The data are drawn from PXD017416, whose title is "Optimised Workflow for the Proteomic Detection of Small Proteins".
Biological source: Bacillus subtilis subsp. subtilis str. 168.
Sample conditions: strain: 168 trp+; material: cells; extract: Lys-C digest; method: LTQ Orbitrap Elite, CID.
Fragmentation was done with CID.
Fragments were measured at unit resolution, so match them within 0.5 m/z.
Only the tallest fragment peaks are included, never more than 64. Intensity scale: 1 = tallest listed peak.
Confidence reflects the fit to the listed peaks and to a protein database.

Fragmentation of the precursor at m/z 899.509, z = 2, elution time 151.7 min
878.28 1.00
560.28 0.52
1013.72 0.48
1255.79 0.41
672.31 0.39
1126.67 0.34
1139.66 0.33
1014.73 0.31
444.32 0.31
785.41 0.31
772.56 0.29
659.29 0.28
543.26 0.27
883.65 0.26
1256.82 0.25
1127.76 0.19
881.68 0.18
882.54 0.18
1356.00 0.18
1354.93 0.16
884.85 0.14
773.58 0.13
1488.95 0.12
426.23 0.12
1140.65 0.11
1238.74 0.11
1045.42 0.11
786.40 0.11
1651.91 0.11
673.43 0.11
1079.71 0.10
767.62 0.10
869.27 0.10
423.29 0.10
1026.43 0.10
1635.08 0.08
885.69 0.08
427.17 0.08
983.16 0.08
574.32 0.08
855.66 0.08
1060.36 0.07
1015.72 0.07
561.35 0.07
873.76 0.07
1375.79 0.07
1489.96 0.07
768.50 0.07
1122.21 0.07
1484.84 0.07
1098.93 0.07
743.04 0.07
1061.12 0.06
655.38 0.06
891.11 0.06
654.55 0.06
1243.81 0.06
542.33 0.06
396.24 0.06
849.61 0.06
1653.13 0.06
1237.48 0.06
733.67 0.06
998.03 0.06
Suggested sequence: [Carbamyl]-GTLEVEIIQLVHLYK
Probability: 0.75
Peaks accounted for: 560.28 y4 | 1013.72 y8 | 1255.79 y10 | 672.31 b6 | 1126.67 y9 | 1139.66 b10 | 1014.73 y8 iso1 | 444.32 b4 | 785.41 b7 | 772.56 y6 | 659.29 y5 | 543.26 b5 | 883.65 y7-NH3 | 1256.82 y10 iso1 | 1127.76 y9 iso1 | 1354.93 y11 | 884.85 y7-NH3 iso1 | 773.58 y6 iso1 | 1488.95 b13 | 426.23 b4-H2O | 1140.65 b10 iso1 | 1238.74 b11 | 786.40 b7 iso1 | 1651.91 b14 | 673.43 b6 iso1 | 423.29 y3 | 1026.43 b9 | 561.35 y4 iso1 | 1375.79 b12 | 1489.96 b13 iso1 | 655.38 b6-NH3 | 542.33 y4-H2O | 849.61 y14++ | 733.67 y12-H2O++